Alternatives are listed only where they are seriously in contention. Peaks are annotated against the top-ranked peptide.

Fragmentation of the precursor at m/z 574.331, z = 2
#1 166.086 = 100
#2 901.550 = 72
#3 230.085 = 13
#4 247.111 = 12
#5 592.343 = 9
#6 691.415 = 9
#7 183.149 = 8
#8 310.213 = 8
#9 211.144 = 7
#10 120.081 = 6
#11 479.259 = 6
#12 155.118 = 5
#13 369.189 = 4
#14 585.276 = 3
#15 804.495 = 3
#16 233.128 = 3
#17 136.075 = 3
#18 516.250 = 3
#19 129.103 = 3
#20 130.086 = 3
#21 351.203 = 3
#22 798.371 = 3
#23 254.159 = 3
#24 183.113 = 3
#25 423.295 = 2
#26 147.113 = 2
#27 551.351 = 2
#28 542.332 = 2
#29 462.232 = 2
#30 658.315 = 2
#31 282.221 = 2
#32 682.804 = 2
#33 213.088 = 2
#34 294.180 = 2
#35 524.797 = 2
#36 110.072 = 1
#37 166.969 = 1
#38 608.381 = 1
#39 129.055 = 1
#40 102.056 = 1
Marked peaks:
* 147.11 = y_1
* 294.18 = y_2
* 351.20 = y_3
* 479.26 = y_4
* 592.34 = y_5
* 691.42 = y_6
* 804.50 = y_7
* 901.55 = y_8
* 524.80 = y_9++
* 247.11 = b_2
* 129.10 = y_1-H2O
* 130.09 = y_1-NH3
* 462.23 = y_4-NH3
* 183.11 = b_2-CH4SO
* 542.33 = prec-CH4SO++
* 183.15 = internal PL-CO
* 211.14 = internal PL
* 310.21 = internal PLV
* 423.30 = internal PLVI
* 551.35 = internal PLVIQ
* 120.08 = immonium F
Ranking: {"VM[Oxidation]PLVIQGFK": "99%"}
Mods: oxidation on M2
Calculated monoisotopic mass: 1146.6471 Da
Share of listed intensity explained: 52%
Protein match: Selenide, water dikinase 1 (sephs1, Q7ZW38)
Order not fixed by the main ion series: none

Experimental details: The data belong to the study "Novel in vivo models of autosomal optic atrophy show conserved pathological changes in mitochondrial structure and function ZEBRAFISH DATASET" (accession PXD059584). The sample was taken from Danio rerio. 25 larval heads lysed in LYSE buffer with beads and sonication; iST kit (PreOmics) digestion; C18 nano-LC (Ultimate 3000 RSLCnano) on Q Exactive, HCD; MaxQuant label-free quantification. Experimental condition: material: larval heads. The digest was prepared with trypsin. The experiment used Q Exactive as its mass spectrometer. Processing: isotope clusters collapsed and converted to charge 1; other peaks left as measured.